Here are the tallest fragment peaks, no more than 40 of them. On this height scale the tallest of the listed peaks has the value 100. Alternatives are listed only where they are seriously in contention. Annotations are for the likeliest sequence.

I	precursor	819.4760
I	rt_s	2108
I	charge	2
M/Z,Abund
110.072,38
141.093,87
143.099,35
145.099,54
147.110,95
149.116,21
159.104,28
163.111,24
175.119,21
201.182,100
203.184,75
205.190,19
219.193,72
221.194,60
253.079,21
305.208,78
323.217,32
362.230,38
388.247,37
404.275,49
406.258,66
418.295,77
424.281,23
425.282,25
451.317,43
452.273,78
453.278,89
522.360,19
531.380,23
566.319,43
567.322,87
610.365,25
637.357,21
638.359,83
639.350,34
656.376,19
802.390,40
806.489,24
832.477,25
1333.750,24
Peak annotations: immonium H 110.072; b1 418.295; y1 451.317; y2 522.360; b2 531.380; y4 806.489; b5 832.477
Plausible peptides:
- (+304.21)-LIADDHFAK(+304.21) (90%)
Calculated mass: 1636.9398 Da | Error: -1.4 ppm | Cleavages seen: 5 of 8 | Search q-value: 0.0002 | Order taken from the database: A3-D5, H6-F7

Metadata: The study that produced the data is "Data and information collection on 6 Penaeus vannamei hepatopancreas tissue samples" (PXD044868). The sample analysed here came from Penaeus vannamei. Recorded for this sample: material: hepatopancreas; treatment: white spot syndrome virus infection; time: 12 h post infection. Cleavage enzyme: trypsin. Spectra were acquired on Q Exactive HF.